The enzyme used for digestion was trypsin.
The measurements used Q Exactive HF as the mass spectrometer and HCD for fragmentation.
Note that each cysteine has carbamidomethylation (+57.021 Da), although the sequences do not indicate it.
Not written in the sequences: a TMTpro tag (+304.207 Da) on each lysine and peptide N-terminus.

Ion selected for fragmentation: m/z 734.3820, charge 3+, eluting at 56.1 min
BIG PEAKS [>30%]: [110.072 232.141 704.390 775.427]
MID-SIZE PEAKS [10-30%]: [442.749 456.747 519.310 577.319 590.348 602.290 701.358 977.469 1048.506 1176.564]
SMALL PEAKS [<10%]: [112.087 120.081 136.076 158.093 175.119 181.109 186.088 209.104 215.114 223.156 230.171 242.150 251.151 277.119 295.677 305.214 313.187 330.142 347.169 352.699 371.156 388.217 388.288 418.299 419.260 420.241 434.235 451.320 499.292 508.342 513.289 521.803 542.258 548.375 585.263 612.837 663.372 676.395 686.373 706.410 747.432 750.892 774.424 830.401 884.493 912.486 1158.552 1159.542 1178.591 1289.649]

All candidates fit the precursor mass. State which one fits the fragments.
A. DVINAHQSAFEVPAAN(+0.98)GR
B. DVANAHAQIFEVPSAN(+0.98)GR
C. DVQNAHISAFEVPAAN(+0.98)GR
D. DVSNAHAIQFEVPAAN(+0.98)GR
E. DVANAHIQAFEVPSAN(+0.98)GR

Option E. Looking at matched b and y ions, we get 5 for A, 18 for B, 5 for C, 5 for D and 22 for E.

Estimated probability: 99%
Ions assigned: y1 = 175.119, y2 = 232.141, y3 = 347.169, y6 = 602.290, y7 = 701.358, y8 = 830.401, y9 = 977.469, y10 = 1048.506, y11 = 1176.564, y12 = 1289.649, b1 = 420.241, b2 = 519.310, b3 = 590.348, b4 = 704.390, b5 = 775.427, b6 = 912.486, b6^2 = 456.747, b7^2 = 513.289, b8^2 = 577.319, b9^2 = 612.837, b10^2 = 686.373, b11^2 = 750.892, y1-NH3 = 158.093, y2-NH3 = 215.114, y3-NH3 = 330.142, y6-NH3 = 585.263, y11-H2O = 1158.552, y11-NH3 = 1159.542, a4 = 676.395, a5 = 747.432, a6 = 884.493, int(AH-CO) = 181.109, int(AN) = 186.088, int(AH) = 209.104, int(HI-CO) = 223.156, int(IQ) = 242.150, int(HI) = 251.151, int(FE) = 277.119, int(IQA) = 313.187, int(PSAN(+0.98)) = 371.156, imm. H = 110.072, imm. R-NH3 = 112.087, imm. F = 120.081, tag ion = 305.214